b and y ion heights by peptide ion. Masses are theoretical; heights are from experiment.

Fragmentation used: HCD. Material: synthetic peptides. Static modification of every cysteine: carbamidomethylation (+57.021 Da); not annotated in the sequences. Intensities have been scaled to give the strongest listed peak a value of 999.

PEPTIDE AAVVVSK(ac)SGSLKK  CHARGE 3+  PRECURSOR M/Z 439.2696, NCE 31
143.081	390	b2
147.113	140	y1
242.150	250	b3
275.208	70	y2
341.218	50	b4
388.292	30	y3
395.245	160	y7^2
438.761	529	y8^2
475.324	50	y4
488.295	689	y9^2
532.345	150	y5
537.830	390	y10^2
587.364	160	y11^2
619.377	500	y6
622.882	60	y12^2
789.483	230	y7
841.478	20	b9
876.515	999	y8
975.583	490	y9
1074.652	50	y10

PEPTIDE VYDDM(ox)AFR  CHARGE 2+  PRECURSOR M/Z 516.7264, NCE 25
175.119	30	y1
263.139	210	b2
322.187	30	y2
378.166	40	b3
385.661	10	y6^2
393.224	40	y3
467.192	170	y7^2
493.193	10	b4
540.260	50	y4
655.287	150	y5
770.314	999	y6
933.377	360	y7

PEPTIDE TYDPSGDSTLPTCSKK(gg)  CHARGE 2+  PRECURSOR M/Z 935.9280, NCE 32
261.156	150	y1
265.118	80	b2
380.145	130	b3
389.251	90	y2
476.283	120	y3
477.198	10	b4
621.251	20	b6
636.313	90	y4
736.278	30	b7
737.361	100	y5
746.359	230	y13^2
834.414	999	y6
947.498	160	y7
1037.442	30	b10
1048.546	70	y8
1135.578	100	y9
1250.604	40	y10
1307.626	90	y11
1394.658	70	y12
1491.711	110	y13
1606.738	20	y14

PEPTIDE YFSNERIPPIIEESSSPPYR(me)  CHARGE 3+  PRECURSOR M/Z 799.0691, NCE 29
189.135	40	y1
273.655	170	y4^2
311.139	100	b2
398.171	10	b3
449.251	90	y3
455.725	20	b7^2
504.251	210	b8^2
546.303	999	y4
552.777	340	b9^2
589.788	20	y10^2
609.319	280	b10^2
633.336	490	y5
665.861	200	b11^2
720.367	450	y6
730.383	260	b12^2
743.383	260	y13^2
794.904	120	b13^2
797.358	110	b6
799.925	110	y14^2
807.400	639	y7
838.420	60	b14^2
877.975	20	y15^2
910.442	500	b7
936.442	380	y8
1007.495	50	b8
1043.034	250	y18^2
1065.485	330	y9
1178.569	140	y10
1217.631	440	b10
1330.715	180	b11
1459.758	60	b12

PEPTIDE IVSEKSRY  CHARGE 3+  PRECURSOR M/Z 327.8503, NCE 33
182.081	50	y1
213.160	50	b2
277.158	90	y4^2
338.182	100	y2
385.196	579	y6^2
425.214	849	y3
434.730	140	y7^2
553.309	999	y4
682.352	519	y5
769.384	899	y6

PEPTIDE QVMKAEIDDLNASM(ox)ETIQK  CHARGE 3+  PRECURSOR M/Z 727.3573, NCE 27
147.113	302	y1
228.134	163	b2
275.171	232	y2
383.194	93	y6^2
388.255	116	y3
426.710	139	y7^2
462.229	93	y8^2
489.303	232	y4
515.747	163	b9^2
519.250	139	y9^2
558.307	93	b5
572.289	139	b10^2
575.792	93	y10^2
618.346	256	y5
629.311	93	b11^2
664.829	139	b12^2
687.349	70	b6
765.381	349	y6
800.433	93	b7
852.413	999	y7
911.449	70	y16^2
915.460	70	b8
923.450	790	y8
976.969	139	y17^2
1030.487	418	b9
1037.493	743	y9
1143.571	163	b10
1257.614	93	b11

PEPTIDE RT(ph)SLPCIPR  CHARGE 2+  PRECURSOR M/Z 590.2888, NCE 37
175.119	460	y1
272.172	460	y2
321.673	100	y5^2
338.122	340	b2
385.256	90	y3
538.238	220	b4
545.286	90	y4
642.339	979	y5
755.423	280	y6
795.322	120	b6
842.455	999	y7

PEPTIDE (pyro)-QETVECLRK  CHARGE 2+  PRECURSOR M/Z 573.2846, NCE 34
147.113	80	y1
241.082	60	b2
288.668	10	y4^2
303.214	100	y2
342.130	300	b3
353.189	80	y5^2
402.723	160	y6^2
416.298	130	y3
441.198	120	b4
453.247	180	y7^2
517.769	20	y8^2
570.241	30	b5
576.329	480	y4
705.371	999	y5
804.440	190	y6
905.487	90	y7
999.456	40	b8

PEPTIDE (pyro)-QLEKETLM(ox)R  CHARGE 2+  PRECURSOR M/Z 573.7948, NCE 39
175.119	739	y1
225.123	310	b2
322.154	160	y2
354.166	80	b3
397.215	320	y6^2
435.238	260	y3
461.737	50	y7^2
482.261	140	b4
536.286	919	y4
611.304	669	b5
665.329	999	y5
712.351	160	b6
793.424	200	y6
825.435	70	b7
922.466	60	y7

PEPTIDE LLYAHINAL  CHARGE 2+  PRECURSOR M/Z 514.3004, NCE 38
132.102	959	y1
203.139	340	y2
227.175	989	b2
317.182	70	y3
390.239	130	b3
413.235	70	b7^2
461.276	50	b4
567.325	709	y5
598.335	999	b5
638.362	210	y6
711.419	280	b6
801.425	440	y7
825.462	220	b7
896.499	80	b8
914.509	160	y8

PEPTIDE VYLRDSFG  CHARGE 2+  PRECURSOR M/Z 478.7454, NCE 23
223.108	70	y2
263.139	250	b2
367.695	40	b6^2
376.223	10	b3
429.211	50	y7^2
441.229	30	b7^2
532.324	20	b4
581.268	120	y5
647.351	20	b5
694.352	999	y6
734.383	240	b6
857.415	420	y7
881.452	50	b7

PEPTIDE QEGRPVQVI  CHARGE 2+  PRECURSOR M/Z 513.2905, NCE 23
132.102	480	y1
231.170	440	y2
258.108	120	b2
359.229	120	y3
398.209	599	b7^2
447.743	999	b8^2
471.231	80	b4
555.350	80	y5
667.352	120	b6
768.473	320	y7
795.411	400	b7
894.479	200	b8
897.515	40	y8

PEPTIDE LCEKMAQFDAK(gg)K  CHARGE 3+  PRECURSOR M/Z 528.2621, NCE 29
147.113	170	y1
274.122	160	b2
361.695	50	y5^2
367.172	40	b6^2
389.251	90	y2
403.165	50	b3
431.202	90	b7^2
460.288	200	y3
575.315	320	y4
590.811	80	y9^2
655.332	340	y10^2
722.383	360	y5
733.337	80	b6
735.347	999	y11^2
850.442	90	y6
861.396	110	b7
921.479	90	y7
1052.519	110	y8